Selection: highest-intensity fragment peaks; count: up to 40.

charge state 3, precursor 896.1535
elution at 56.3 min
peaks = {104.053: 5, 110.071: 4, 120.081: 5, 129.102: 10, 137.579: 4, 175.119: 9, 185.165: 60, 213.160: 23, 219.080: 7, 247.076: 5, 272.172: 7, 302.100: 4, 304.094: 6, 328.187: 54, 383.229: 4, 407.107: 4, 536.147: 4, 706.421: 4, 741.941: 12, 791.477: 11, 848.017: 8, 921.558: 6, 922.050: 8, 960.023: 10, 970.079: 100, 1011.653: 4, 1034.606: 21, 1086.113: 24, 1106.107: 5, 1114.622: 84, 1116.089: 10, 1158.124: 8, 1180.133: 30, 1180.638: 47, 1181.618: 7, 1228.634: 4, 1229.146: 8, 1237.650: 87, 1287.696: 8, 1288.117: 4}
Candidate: LVDMGCEPFLVAASLEGVLAQRLVR (confidence 99%)
PTMs: none; Molecular formula: C119H200N32O34S2; Theoretical neutral mass: 2685.4346 Da; Share of listed intensity explained: 87%; Protein's organism: Akkermansia muciniphila; Measured neutral mass: 2685.439 Da
Matched peaks:
| m/z | ion |
|---|---|
| 175.119 | y1 |
| 1011.653 | y9 |
| 706.421 | y13^2 |
| 741.941 | y14^2 |
| 791.477 | y15^2 |
| 848.017 | y16^2 |
| 921.558 | y17^2 |
| 970.079 | y18^2 |
| 1034.606 | y19^2 |
| 1086.113 | y20^2 |
| 1114.622 | y21^2 |
| 1180.133 | y22^2 |
| 1237.650 | y23^2 |
| 213.160 | b2 |
| 328.187 | b3 |
| 1106.107 | y21-NH3^2 |
| 1228.634 | y23-H2O^2 |
| 1229.146 | y23-NH3^2 |
| 185.165 | a2 |
| 219.080 | int. DM-CO |
| 247.076 | int. DM |
| 304.094 | int. DMG |
| 407.107 | int. DMGC |
| 104.053 | immonium M |
| 120.081 | immonium F |
| 1180.638 | y22^2 13C |

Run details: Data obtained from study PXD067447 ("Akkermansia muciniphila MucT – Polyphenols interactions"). Sample species: Akkermansia muciniphila ATCC BAA-835. The sample: strain: MucT (ATCC BAA-835); material: cells; medium: basal medium; treatment: vehicle control; time: 12 h. The peptides result from digestion with trypsin. Mass spectrometer: Orbitrap Exploris 480. Fragmentation method: HCD.